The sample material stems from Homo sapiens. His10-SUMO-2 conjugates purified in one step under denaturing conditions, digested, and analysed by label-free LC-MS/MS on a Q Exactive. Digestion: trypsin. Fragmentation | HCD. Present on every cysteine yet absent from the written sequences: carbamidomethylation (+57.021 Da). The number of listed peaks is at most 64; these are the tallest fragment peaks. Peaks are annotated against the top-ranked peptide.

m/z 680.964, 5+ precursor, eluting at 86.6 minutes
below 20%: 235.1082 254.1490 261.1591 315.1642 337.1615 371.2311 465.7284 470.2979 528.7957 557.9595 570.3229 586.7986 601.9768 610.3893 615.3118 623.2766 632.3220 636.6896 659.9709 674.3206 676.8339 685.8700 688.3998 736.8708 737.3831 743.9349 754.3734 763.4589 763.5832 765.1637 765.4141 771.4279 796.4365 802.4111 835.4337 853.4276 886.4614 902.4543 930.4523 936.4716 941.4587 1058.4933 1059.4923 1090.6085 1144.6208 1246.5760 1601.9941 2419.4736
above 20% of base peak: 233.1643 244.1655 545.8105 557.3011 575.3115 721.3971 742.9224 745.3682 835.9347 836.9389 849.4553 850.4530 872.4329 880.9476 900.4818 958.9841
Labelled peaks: 244.1655 -> y2; 610.3893 -> y6; 632.3220 -> y12(2+); 745.3682 -> y14(2+); 880.9476 -> y17(2+); 958.9841 -> y19(2+); 261.1591 -> b2; 575.3115 -> b5; 688.3998 -> b6; 1144.6208 -> b10; 685.8700 -> b12(2+); 872.4329 -> y17-17(2+); 557.3011 -> b5-18; 233.1643 -> a2; 315.1642 -> internal NTV; 371.2311 -> internal VGTL
Leading candidate: LFNTVIVNKDPELGVGTLPEHDSQDAGPIVPK picked at isotope +1
Est. probability: 90%
Mods: none | Formula: C152H243N39O49 | Matched intensity: 36% | Measured neutral mass: 3399.784 Da (M+1 peak)